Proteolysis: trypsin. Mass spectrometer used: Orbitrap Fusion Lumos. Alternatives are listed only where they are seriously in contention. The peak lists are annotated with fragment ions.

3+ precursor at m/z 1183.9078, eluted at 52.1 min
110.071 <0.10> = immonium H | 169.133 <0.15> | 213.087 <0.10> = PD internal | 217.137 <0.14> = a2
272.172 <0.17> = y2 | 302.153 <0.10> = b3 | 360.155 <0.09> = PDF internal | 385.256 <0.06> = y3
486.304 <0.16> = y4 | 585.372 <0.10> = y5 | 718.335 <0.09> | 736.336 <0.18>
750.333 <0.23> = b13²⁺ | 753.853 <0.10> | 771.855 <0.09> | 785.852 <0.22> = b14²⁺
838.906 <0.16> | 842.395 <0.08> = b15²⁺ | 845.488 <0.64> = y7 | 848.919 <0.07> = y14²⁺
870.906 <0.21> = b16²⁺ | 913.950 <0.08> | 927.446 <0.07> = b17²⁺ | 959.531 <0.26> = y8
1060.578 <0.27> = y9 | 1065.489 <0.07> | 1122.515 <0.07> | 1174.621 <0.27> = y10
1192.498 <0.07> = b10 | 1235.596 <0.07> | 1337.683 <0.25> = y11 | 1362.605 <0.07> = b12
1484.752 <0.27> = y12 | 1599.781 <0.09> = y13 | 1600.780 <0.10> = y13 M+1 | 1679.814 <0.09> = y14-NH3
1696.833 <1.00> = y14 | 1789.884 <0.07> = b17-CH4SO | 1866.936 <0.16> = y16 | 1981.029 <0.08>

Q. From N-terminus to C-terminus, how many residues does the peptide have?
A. 31 residues.

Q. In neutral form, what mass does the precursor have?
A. 3548.702 Da, from (m/z − 1.00728) × 3.

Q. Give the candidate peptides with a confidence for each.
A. LMGM[Oxidation]GIFC[Carbamidomethyl]HELGHALGLPDFYNTNPYVTLPR - 0.90 or LM[Oxidation]GMGIFC[Carbamidomethyl]HELGHALGLPDFYNTNPYVTLPR - 0.05

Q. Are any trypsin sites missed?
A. No site was missed.

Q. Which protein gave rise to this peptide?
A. Peptidase M6 (CUB97_03000, A0A2M8M7Z6), residues 317 to 347 (shared; other genes: 13).

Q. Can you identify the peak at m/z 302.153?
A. The peak at m/z 302.153 is the ion b3, which here means the first 3 residues (LMG), charge 1+.